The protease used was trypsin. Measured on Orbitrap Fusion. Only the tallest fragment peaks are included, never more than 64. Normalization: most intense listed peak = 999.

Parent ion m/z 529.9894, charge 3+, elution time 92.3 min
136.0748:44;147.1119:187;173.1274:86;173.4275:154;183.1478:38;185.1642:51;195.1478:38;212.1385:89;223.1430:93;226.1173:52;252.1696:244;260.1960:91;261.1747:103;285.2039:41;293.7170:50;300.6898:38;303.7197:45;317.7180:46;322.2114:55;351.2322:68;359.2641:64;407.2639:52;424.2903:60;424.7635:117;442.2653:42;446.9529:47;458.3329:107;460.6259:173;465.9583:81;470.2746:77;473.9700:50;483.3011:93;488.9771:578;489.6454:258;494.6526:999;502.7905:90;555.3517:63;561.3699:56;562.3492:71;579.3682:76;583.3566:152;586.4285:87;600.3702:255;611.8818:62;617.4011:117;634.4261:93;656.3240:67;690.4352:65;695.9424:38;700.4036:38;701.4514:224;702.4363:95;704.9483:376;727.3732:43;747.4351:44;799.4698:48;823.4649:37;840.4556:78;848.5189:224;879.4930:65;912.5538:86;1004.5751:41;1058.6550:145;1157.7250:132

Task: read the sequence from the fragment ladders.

From precursor m/z 529.9894 and charge 3+, the neutral mass comes to 1586.946 Da.

y series | from C-terminus | start H2O + H+ (19.018):
y1 147.1119: +128.0941 = K
y2 260.1960: +113.0841 = L/I
y3 359.2641: +99.0681 = V
y4 458.3329: +99.0688 = V
y5 586.4285: +128.0956 = K
y6 701.4514: +115.0229 = D
y7 848.5189: +147.0675 = F
y9 1058.6550: +210.1361 = possibly L/I + P
y10 1157.7250: +99.0700 = V
From the last y ion up to MH+: 430.23 = a gap, not read here

The steps fix [430.23 Da]V[210.1361 Da]FDKVVLK, where a mass stands for residues that they leave open. L is written for L/I.

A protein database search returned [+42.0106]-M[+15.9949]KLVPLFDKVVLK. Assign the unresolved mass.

- [+42.0106]-M[+15.9949]KL: calculated 430.225, observed 430.23
- PL: calculated 210.137, observed 210.1361
Whole peptide: calculated 1586.947 Da, measured 1586.946.

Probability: 0.98
Annotated peaks:
  147.1119 y1
  260.1960 y2
  359.2641 y3
  458.3329 y4
  586.4285 y5
  293.7170 y5^2
  701.4514 y6
  351.2322 y6^2
  848.5189 y7
  424.7635 y7^2
  1058.6550 y9
  1157.7250 y10
  579.3682 y10^2
  285.2039 y5-NH3^2
  442.2653 internal-DKVV
  700.4036 internal-PLFDKV